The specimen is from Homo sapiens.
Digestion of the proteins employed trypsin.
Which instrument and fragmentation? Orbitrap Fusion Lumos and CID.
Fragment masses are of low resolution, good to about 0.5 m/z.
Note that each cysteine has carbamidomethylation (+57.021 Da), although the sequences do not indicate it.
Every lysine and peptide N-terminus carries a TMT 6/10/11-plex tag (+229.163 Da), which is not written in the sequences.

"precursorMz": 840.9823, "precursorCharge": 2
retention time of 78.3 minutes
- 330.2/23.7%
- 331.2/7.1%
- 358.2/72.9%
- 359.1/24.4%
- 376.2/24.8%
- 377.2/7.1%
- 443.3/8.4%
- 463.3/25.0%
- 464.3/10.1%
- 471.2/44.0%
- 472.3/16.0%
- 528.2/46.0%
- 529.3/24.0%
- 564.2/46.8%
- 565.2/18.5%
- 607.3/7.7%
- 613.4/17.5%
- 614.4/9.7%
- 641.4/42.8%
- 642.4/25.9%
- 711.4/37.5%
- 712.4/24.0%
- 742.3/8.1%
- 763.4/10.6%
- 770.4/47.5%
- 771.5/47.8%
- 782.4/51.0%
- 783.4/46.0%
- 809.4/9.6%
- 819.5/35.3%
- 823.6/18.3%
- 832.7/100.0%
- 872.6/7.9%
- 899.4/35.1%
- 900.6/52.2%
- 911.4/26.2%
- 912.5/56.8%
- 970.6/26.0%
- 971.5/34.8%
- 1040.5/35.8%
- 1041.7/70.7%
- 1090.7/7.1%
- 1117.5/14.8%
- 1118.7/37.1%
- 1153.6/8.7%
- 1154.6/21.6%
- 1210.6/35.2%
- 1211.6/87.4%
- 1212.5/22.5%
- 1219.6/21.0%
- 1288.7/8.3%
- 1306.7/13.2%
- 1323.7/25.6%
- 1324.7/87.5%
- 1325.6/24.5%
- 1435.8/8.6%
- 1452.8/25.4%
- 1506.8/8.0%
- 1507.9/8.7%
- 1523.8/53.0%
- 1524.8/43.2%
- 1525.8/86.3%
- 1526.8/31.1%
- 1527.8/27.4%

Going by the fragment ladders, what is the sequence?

For precursor m/z 840.9823 and charge 2+: neutral mass 1679.950 Da.

Reading the y ions from the C-terminus, with water plus a proton (19.018) as the start:
y1 376.2: +357.2 = K(+229.16)
y2 463.3: +87.1 = S
y3 564.2: +100.9 = T
y4 711.4: +147.2 = F
y5 782.4: +71.0 = A
y6 911.4: +129.0 = E
y7 1040.5: +129.1 = E
y8 1153.6: +113.1 = L/I
y9 1210.6: +57.0 = G
y10 1323.7: +113.1 = L/I
From the final y ion to the whole peptide (MH+): 357.3 = Q with the terminal +229.16

b series, N-terminal end first, starting from the mass of a proton (1.007):
b1 358.2: +357.2 = Q with the terminal +229.16
b2 471.2: +113.0 = L/I
b3 528.2: +57.0 = G
b4 641.4: +113.2 = L/I
b5 770.4: +129.0 = E
b6 899.4: +129.0 = E
b7 970.6: +71.2 = A
b8 1117.5: +146.9 = F
Taking water and the last b ion from MH+ leaves 545.4 = a gap (residues unknown)

Peptide matched to the spectrum: QLGIEEAFTSK, computed mass 1679.950 Da. The ladders do not distinguish L from I.

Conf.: 99%
Peaks accounted for: 358.2 is b1; 782.4 is y5; 770.4 is b5; 564.2 is y3; 528.2 is b3; 471.2 is b2; 641.4 is b4; 711.4 is y4; 1040.5 is y7; 1210.6 is y9; 899.4 is b6; 911.4 is y6; 970.6 is b7; 1323.7 is y10; 463.3 is y2; 376.2 is y1; 359.1 is b1 iso1; 330.2 is a1; 565.2 is y3 iso1; 613.4 is a4; 472.3 is b2 iso1; 1117.5 is b8; 1306.7 is y10-NH3; 464.3 is y2 iso1; 1153.6 is y8; 443.3 is a2; 377.2 is y1 iso1